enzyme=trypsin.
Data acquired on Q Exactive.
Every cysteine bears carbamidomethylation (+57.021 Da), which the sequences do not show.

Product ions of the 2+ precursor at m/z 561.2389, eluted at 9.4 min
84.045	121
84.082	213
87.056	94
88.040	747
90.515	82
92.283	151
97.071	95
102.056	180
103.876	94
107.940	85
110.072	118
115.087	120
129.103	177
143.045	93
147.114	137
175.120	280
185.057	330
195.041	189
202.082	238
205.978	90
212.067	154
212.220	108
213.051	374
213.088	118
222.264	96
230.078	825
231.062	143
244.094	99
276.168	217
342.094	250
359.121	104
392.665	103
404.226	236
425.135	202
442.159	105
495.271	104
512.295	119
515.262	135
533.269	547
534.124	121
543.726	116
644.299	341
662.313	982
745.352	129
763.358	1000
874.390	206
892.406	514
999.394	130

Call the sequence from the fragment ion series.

Precursor at m/z 561.2389 and 2+, hence neutral mass 1120.463 Da.

y ladder, starting at 19.018 for water plus a proton, read from the C-terminus:
y1 175.120: +156.102 = R
y2 276.168: +101.048 = T
y3 404.226: +128.058 = Q
y4 533.269: +129.043 = E
y5 662.313: +129.044 = E
y6 763.358: +101.045 = T
y7 892.406: +129.048 = E
From the last y ion to the whole peptide (MH+): 229.06 = a gap that could be D + N

b series, read from the N-terminus, starting from a proton (1.007):
b2 230.078: +229.071 = a gap that could be D + N
b3 359.121: +129.043 = E

So far the sequence reads [gap 229.071]ETEEQTR, with masses in place of the unread parts.

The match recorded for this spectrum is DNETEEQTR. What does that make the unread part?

229.071: DN, 229.070 by calculation
Whole peptide: calculated 1120.463 Da, measured 1120.463.

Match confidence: 0.99
Peak labels:
y1 175.120
y2 276.168
y3 404.226
y4 533.269
y5 662.313
y6 763.358
y7 892.406
b2 230.078
b3 359.121
y4-18 515.262
y5-18 644.299
y6-18 745.352
y7-18 874.390
b2-18 212.067
b2-17 213.051
b3-17 342.094
b4-18 442.159
a1 88.040
a2 202.082
int. NE 244.094
immonium E-18 84.045
immonium N 87.056
immonium E 102.056